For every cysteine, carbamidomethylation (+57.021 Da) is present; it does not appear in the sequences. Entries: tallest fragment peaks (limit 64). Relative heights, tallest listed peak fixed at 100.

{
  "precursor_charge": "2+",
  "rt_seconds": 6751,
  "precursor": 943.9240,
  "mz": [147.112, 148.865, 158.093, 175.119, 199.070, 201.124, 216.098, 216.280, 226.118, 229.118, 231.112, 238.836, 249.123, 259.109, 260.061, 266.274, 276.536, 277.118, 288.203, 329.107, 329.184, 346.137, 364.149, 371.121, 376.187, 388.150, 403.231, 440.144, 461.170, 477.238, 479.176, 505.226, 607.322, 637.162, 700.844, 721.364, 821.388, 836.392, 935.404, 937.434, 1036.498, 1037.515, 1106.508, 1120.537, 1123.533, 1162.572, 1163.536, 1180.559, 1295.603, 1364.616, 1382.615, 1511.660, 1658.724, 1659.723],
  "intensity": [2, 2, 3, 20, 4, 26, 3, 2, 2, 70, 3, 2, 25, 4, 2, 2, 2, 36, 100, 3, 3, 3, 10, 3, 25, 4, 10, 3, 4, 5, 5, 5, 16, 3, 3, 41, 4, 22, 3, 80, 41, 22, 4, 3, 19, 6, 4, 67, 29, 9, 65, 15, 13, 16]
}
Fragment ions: 175.12 = y1 +R; 288.20 = y2 +I; 403.23 = y3 +D; 607.32 = y5 +GF; 721.36 = y6 +N; 836.39 = y7 +D; 937.43 = y8 +T; 1036.50 = y9 +V; 1123.53 = y10 +S; 1180.56 = y11 +G; 1295.60 = y12 +D; 1382.62 = y13 +S; 1511.66 = y14 +E; 1658.72 = y15 +F; 229.12 = b2 +VE; 376.19 = b3 +F; 505.23 = b4 +E; 158.09 = y1-NH3; 1106.51 = y10-NH3; 1163.54 = y11-NH3; 1364.62 = y13-H2O; 201.12 = a2; 477.24 = a4; 935.40 = p-NH3²⁺; 249.12 = int. EF-CO; 259.11 = int. EF-H2O; 277.12 = int. EF; 346.14 = int. FES-H2O; 364.15 = int. FES; 479.18 = int. FESD; 1659.72 = y15+i
Candidate peptides:
* VEFESDGSVTDNGFDIR (confidence 0.99)
Mods: none; Formula: C80H119N21O32; Calculated mass: 1885.8330 Da; Explained intensity: 90%; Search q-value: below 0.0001; Protein match: CUB domain-containing protein (B9G79_13000, A0A1Z3NAE2); Species: Bdellovibrio bacteriovorus

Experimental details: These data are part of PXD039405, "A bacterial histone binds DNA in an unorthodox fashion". Recorded for this sample: organism: Bdellovibrio bacteriovorus; material: cells; extract: whole cell extract; method: Q Exactive, HCD, 120 min gradient. The digesting enzyme was trypsin. Dissociation method: HCD.